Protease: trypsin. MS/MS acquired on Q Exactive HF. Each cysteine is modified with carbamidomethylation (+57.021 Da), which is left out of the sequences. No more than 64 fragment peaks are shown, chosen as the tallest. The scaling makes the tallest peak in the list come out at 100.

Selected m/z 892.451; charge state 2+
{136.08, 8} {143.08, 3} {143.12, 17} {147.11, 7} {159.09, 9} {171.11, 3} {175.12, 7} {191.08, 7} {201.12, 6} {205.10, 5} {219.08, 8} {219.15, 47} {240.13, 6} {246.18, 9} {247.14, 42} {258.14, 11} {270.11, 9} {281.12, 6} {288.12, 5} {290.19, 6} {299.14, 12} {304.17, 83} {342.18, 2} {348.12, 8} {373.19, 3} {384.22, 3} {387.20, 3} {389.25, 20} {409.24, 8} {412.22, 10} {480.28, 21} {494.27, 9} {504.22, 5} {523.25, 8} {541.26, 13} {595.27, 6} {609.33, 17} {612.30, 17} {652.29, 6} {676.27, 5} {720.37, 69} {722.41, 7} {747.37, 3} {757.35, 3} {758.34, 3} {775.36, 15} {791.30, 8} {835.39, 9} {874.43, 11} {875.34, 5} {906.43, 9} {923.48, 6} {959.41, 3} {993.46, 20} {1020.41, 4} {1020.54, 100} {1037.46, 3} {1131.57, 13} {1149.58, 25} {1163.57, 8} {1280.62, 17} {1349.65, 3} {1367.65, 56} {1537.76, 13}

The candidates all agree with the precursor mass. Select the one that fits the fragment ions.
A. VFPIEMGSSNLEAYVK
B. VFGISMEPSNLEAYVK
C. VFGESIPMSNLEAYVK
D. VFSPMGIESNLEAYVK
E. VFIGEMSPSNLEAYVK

B fits best. A count of matched b and y ions gives 9 for A, 14 for B, 10 for C, 9 for D and 11 for E.

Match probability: 99%
Peak annotations: 136.08: imm(Y) | 143.12: internal-GI-CO | 147.11: y1 | 171.11: internal-GI | 191.08: internal-SM-CO | 201.12: internal-IS | 205.10: internal-FG | 219.08: internal-SM | 219.15: a2 | 240.13: internal-GIS-H2O | 246.18: y2 | 247.14: b2 | 258.14: internal-GIS | 281.12: internal-PSN-H2O | 299.14: internal-PSN | 304.17: b3 | 348.12: internal-SME | 409.24: y3 | 412.22: internal-PSNL | 480.28: y4 | 541.26: internal-PSNLE | 609.33: y5 | 612.30: internal-PSNLEA | 722.41: y6 | 923.48: y8 | 1020.54: y9 | 1131.57: y10-H2O | 1149.58: y10 | 1280.62: y11 | 1349.65: y12-H2O | 1367.65: y12 | 1537.76: y14